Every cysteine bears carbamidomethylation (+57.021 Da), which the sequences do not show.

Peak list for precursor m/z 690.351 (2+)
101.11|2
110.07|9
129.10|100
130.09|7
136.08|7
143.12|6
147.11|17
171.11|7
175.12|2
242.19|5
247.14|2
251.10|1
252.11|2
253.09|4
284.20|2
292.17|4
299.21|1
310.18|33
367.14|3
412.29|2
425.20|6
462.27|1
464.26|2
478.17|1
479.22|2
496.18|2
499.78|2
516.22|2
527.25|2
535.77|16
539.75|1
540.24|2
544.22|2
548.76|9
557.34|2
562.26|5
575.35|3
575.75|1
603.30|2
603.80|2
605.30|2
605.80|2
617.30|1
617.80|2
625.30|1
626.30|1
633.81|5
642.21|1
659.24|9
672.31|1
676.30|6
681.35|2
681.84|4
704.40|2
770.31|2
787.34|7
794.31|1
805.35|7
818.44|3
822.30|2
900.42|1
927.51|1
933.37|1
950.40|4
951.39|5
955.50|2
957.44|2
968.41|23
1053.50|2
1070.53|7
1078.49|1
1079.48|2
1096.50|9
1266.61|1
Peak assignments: 101.11: immonium K; 110.07: immonium H; 129.10: y1-H2O; 130.09: y1-NH3; 136.08: immonium Y; 143.12: a2; 147.11: y1; 171.11: b2; 242.19: int IK; 252.11: int NH; 253.09: int HD; 284.20: b3; 292.17: y2-H2O; 299.21: int GIK; 310.18: y2; 367.14: int NHD; 412.29: b4; 425.20: y3; 462.27: int GIKY; 496.18: int ENHD; 527.25: b9-NH3++; 535.77: b9++; 539.75: y8-H2O++; 540.24: y8-NH3++; 544.22: int YENH; 548.76: y8++; 557.34: b5-H2O; 562.26: y4; 575.35: b5; 605.30: y9++; 605.80: y9++ isotope; 617.30: b10++; 617.80: b10++ isotope; 625.30: y10-NH3++; 633.81: y10++; 676.30: y5; 681.35: precursor-H2O++; 681.84: precursor-NH3++; 704.40: b6; 787.34: y6-H2O; 805.35: y6; 818.44: b7; 927.51: a8; 950.40: y7-H2O; 951.39: y7-NH3; 955.50: b8; 968.41: y7; 1053.50: b9-NH3; 1070.53: b9; 1078.49: y8-H2O; 1079.48: y8-NH3; 1096.50: y8; 1266.61: y10
Proposed sequence: LGIKYENHDYK
Confidence: 0.99
Modifications: none
Calculated monoisotopic mass: 1378.6881 Da
Backbone bonds with an ion: 10 of 10
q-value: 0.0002
Measured neutral mass: 1378.687 Da
Order not fixed by the main ion series: none

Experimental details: Conditions of this sample: organism: SEM1b microbial consortium (Ruminiclostridium thermocellum, Coprothermobacter proteolyticus, Methanothermobacter thermautotrophicus and others); material: cells from culture; medium: spruce cellulose medium; time: 23 h. Protease used: trypsin. The peptide ions were fragmented by HCD; the mass spectrometer was Q Exactive.